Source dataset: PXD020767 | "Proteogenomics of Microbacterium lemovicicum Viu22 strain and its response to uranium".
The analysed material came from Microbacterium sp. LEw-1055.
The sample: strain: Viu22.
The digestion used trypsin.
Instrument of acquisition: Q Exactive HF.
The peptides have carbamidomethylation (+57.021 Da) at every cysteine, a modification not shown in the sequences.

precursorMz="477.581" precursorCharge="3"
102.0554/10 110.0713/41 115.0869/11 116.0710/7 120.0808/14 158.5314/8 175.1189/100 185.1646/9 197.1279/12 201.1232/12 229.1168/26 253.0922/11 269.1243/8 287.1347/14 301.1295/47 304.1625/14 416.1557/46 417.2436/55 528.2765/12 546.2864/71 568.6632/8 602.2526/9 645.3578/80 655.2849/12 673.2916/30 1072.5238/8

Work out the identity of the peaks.
- 175.12: y1 +R
- 304.16: y2 +E
- 417.24: y3 +L
- 546.29: y4 +E
- 645.36: y5 +V
- 301.13: b2 +YH
- 416.16: b3 +D
- 602.25: b5 +VS
- 673.29: b6 +A
- 287.13: y2-NH3
- 528.28: y4-H2O
- 655.28: b6-H2O
- 201.12: int VE-CO
- 229.12: int VE
- 253.09: int HD
- 102.06: immonium E
- 110.07: immonium H

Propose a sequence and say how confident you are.
YHDVSAIVELER
Estimated confidence: almost certain, 99%

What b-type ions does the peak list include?
b2, b3, b5 and b6.